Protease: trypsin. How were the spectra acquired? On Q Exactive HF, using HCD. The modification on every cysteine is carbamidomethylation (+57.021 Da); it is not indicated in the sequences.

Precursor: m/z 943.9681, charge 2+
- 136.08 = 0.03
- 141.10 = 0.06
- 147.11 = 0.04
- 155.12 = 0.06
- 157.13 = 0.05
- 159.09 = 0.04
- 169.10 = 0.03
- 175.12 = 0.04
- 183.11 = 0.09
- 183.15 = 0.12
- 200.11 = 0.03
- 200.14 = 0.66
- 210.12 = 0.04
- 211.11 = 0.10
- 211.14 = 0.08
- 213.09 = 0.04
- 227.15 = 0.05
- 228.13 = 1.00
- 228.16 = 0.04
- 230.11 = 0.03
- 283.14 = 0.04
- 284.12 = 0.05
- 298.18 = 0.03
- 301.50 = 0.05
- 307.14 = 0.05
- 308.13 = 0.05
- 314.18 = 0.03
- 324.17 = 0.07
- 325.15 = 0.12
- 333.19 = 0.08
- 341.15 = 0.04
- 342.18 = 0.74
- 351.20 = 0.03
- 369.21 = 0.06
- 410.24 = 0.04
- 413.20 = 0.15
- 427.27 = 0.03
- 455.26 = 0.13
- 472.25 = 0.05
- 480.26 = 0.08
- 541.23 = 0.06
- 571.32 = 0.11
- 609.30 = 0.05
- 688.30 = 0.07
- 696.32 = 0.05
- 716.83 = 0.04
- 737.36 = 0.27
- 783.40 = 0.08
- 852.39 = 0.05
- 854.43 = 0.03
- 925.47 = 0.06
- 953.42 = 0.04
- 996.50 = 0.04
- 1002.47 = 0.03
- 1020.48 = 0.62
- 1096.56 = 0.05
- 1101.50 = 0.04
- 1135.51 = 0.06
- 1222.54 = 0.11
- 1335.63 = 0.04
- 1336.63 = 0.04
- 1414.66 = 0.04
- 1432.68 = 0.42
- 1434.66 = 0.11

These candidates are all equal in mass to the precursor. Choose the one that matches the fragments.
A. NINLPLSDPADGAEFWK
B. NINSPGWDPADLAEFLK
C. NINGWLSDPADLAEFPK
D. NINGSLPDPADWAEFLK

(A)
Matched fragment ions of the b and y series: 15 for A, 3 for B, 3 for C and 3 for D.

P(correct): 99%
Fragment ions:
- 141.10: internal-PA-CO
- 147.11: y1
- 159.09: imm W
- 169.10: internal-PA
- 183.15: internal-LP-CO
- 200.14: a2
- 210.12: b2-H2O
- 211.11: b2-NH3
- 211.14: internal-LP
- 213.09: internal-DP
- 228.13: b2
- 284.12: internal-DPA
- 298.18: internal-PLS
- 314.18: a3
- 324.17: b3-H2O
- 325.15: b3-NH3
- 333.19: y2
- 341.15: internal-PADG
- 342.18: b3
- 413.20: internal-PLSD
- 427.27: a4
- 455.26: b4
- 480.26: y3
- 541.23: internal-PADGAE
- 609.30: y4
- 716.83: y13++
- 737.36: y6
- 852.39: y7
- 1002.47: y9-H2O
- 1020.48: y9
- 1135.51: y10
- 1222.54: y11
- 1335.63: y12
- 1336.63: y12 isotope
- 1414.66: y13-H2O
- 1432.68: y13